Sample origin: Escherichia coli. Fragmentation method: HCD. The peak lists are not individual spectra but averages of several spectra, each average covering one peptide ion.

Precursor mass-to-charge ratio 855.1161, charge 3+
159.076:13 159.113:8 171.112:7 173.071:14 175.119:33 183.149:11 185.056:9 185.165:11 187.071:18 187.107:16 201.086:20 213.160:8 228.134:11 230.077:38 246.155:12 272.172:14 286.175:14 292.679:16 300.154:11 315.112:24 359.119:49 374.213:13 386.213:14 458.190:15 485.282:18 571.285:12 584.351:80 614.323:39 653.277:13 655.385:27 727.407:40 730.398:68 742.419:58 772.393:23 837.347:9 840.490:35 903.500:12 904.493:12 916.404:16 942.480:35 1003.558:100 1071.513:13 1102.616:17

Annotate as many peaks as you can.
171.112: b(2), 175.119: y(1), 272.172: y(2), 386.213: y(3), 485.282: y(4), 614.323: y(5), 727.407: y(6), 772.393: b(14)-NH3++, 840.490: y(7), 1003.558: y(8), 1102.616: y(9)

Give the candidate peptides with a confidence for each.
1. GLM[+15.9949]NVQFAVKNNEVYLIEVNPR (confident, 99%)

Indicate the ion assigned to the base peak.
The annotation at m/z 1003.558 is y(8), which stands for the last 8 residues (YLIEVNPR), charge 1+.

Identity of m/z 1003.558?
m/z 1003.558 = y(8); the last 8 residues (YLIEVNPR), charge 1+.